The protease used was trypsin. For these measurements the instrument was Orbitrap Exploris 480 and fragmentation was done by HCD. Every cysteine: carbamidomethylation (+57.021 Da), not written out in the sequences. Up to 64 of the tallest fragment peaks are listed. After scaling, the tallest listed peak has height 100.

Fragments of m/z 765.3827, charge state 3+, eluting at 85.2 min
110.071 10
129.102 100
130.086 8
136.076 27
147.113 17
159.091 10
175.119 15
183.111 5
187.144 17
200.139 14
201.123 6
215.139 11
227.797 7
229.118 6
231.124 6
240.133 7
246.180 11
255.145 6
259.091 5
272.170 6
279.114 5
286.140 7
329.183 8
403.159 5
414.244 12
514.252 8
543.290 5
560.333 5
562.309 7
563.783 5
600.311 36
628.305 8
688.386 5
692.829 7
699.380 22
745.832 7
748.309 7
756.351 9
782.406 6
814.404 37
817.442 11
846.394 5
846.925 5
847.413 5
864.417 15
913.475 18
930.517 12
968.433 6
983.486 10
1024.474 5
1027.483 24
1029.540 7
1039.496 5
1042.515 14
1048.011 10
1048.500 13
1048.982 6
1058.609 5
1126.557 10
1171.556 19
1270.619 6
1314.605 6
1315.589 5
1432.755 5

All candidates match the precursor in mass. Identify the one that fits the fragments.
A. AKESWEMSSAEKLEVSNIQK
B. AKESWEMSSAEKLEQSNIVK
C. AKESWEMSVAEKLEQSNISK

B
Matched b and y fragment ions: 12 for A, 15 for B and 8 for C.

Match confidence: confident
Peak annotations: 129.10 is y1-H2O; 130.09 is y1-NH3; 147.11 is y1; 159.09 is imm W; 183.11 is b2-NH3; 200.14 is b2; 246.18 is y2; 329.18 is b3; 403.16 is internal-ESW; 560.33 is y5; 688.39 is y6; 782.41 is y14++; 817.44 is y7; 846.93 is y15++; 930.52 is y8; 968.43 is b17++; 983.49 is y17++; 1039.50 is y18-NH3++; 1048.01 is y18++; 1058.61 is y9; 1432.76 is y13
Looks chimeric with: KHPDADSLYVEEVDVGEAAPR (3+, m/z 766.37): 175.12 is y1; 272.17 is y2; 414.24 is y4; 543.29 is y5; 600.31 is y6; 699.38 is y7; 814.40 is y8; 864.42 is b8; 913.48 is y9; 1027.48 is b9; 1042.52 is y10; 1126.56 is b10; 1171.56 is y11; 1270.62 is y12